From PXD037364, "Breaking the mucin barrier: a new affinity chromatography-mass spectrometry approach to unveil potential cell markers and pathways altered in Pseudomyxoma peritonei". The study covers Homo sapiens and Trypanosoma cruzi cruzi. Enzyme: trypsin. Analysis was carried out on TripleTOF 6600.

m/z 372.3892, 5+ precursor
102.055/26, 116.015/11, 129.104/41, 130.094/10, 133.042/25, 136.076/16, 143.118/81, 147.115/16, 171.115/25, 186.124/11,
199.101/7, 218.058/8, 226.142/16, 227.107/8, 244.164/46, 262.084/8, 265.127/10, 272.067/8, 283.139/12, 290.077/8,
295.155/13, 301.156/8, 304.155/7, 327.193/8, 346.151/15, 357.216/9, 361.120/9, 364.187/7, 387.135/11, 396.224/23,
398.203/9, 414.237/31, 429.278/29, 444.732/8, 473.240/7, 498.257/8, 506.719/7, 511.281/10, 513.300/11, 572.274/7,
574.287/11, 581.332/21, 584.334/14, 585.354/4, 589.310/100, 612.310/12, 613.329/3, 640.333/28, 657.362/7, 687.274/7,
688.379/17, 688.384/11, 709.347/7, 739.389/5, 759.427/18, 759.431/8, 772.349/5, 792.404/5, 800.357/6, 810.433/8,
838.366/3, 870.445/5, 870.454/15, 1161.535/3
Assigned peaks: y1 (147.115), y2 (244.164), y4 (429.278), y5 (589.310), y5^2 (295.155), y6 (688.379), y7 (759.427), y8^2 (444.732), b2 (171.115), b6 (584.334), b8 (810.433), y8-H2O (870.454), a2 (143.118), GK internal (186.124), C(cam)G internal (218.058), EC(cam)-CO internal (262.084), EC(cam)-H2O internal (272.067), EC(cam) internal (290.077), C(cam)GK internal (346.151), Imm-E (102.055), Imm-C(cam) (133.042)
Best candidate: AVGDKLPEC(cam)EAVC(cam)GKPK [very high]
Share of listed intensity explained: 53%; Bond coverage: 10 of 16; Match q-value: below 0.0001; Neutral mass: 1856.910 Da; Order taken from the database: A1-V2, G3-L6, P7-E8, G14-K15